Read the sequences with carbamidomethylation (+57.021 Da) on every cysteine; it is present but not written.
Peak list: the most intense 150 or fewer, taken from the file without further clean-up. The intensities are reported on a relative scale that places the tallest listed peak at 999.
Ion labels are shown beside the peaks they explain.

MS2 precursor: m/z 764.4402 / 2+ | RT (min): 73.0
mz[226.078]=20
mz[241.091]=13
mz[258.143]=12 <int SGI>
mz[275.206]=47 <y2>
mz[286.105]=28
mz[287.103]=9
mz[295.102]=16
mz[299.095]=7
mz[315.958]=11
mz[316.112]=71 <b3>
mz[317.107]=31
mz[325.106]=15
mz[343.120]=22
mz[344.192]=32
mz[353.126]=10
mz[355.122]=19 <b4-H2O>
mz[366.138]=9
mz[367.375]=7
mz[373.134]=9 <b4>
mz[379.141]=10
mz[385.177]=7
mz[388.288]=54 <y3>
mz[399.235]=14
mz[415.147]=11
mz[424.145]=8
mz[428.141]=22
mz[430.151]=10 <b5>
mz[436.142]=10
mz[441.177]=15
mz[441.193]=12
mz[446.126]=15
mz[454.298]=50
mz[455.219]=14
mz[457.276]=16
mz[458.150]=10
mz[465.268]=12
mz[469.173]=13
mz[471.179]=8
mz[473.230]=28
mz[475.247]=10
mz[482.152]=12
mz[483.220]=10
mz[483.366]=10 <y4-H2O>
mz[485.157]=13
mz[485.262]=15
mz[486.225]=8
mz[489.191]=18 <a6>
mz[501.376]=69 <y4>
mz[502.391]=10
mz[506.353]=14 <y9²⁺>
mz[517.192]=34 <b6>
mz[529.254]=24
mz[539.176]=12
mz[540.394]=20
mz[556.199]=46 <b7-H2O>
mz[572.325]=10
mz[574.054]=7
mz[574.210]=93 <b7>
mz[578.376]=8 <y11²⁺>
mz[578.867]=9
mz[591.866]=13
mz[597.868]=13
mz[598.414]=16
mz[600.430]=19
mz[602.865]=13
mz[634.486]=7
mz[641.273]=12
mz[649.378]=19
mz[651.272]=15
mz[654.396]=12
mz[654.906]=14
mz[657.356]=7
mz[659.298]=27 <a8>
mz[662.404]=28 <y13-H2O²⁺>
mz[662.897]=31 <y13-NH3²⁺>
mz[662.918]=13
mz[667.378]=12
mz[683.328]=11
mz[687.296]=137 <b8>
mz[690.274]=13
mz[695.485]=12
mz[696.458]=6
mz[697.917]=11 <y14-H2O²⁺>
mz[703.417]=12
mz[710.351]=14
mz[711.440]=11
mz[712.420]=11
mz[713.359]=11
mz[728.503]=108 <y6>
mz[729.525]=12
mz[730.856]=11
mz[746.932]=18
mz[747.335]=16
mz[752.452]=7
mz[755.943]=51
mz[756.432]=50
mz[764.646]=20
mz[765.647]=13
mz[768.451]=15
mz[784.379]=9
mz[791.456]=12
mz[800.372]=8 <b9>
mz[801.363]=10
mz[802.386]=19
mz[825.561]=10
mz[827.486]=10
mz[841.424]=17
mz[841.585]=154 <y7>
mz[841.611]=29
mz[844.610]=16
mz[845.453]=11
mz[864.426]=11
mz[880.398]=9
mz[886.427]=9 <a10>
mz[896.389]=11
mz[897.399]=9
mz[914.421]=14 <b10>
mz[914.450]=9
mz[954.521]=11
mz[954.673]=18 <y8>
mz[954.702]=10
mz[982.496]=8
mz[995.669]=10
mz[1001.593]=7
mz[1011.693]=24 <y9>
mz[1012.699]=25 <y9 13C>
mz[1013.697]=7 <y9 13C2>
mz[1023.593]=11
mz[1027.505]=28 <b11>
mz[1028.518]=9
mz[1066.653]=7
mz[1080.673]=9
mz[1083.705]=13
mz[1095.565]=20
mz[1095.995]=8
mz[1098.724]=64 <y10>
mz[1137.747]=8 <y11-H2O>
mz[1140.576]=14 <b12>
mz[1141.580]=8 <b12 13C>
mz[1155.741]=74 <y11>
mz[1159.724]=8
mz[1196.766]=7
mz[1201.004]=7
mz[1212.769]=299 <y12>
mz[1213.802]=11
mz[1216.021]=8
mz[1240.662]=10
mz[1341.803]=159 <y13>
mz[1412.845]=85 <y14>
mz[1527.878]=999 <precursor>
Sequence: DAEGGSGIINIILKK [secure]
Molecular formula: C67H118N18O22; Monoisotopic mass: 1526.8668 Da; Precursor error: -0.6 ppm; Explained intensity: 65%; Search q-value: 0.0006

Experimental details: This one is from Flavobacterium johnsoniae. Experimental condition: medium: CYE medium. Proteins were subjected to digestion with trypsin. The peptides were measured on timsTOF Pro.